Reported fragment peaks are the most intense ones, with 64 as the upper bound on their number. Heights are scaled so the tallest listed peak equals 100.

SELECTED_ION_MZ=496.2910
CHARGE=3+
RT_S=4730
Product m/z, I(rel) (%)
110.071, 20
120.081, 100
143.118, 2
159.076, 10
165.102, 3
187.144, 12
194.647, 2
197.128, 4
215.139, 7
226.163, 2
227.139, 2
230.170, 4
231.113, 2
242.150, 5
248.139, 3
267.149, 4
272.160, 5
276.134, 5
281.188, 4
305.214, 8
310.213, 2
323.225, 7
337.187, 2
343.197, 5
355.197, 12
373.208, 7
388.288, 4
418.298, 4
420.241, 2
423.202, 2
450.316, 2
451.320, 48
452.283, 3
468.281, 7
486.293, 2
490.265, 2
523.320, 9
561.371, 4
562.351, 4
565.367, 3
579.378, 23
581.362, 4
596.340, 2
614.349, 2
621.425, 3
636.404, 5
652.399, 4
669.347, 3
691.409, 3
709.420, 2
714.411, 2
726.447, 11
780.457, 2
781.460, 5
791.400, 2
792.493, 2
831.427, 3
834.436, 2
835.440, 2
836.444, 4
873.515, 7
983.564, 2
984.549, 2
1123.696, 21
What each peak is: y1 +K(tmtpro) (451.320), y1 2+ (226.163), y2 +Q (579.378), y3 +F (726.447), y4 +F (873.515), b2 +SA (159.076), b3 +L (272.160), b4 +T (373.208), b5 +I (486.293), b6 +Q (614.349), y2-H2O (561.371), y2-NH3 (562.351), y3-NH3 (709.420), y5-NH3 (984.549), y9-H2O 2+ (691.409), b4-H2O (355.197), b5-H2O (468.281), b6-H2O (596.340), internal LT-CO (187.144), internal LT-H2O (197.128), internal LT (215.139), internal IQ (242.150), internal QF-CO (248.139), internal QF (276.134), internal TIQ (343.197), internal QFF (423.202), internal TIQF (490.265), F immonium (120.081), tag ion (305.214)
Proposed peptides:
  SALTIQFFQK(tmtpro) (prob. 0.99)
Modifications: a TMTpro tag on K10
Calculated mass: 1485.8516 Da
Share of listed intensity explained: 68%
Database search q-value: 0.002
Neutral mass: 1485.851 Da
Order not fixed by the main ion series: S1-A2

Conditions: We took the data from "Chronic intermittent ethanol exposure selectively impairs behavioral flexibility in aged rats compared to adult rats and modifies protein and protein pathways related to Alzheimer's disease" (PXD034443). The biological material was derived from Rattus norvegicus. Sample conditions: material: hippocampus; time: young adult (8 weeks old at start); tmt mix: ethanol gavage and water gavage rats; fraction: 13. Protease for the digest: trypsin. The spectra were recorded on Q Exactive HF.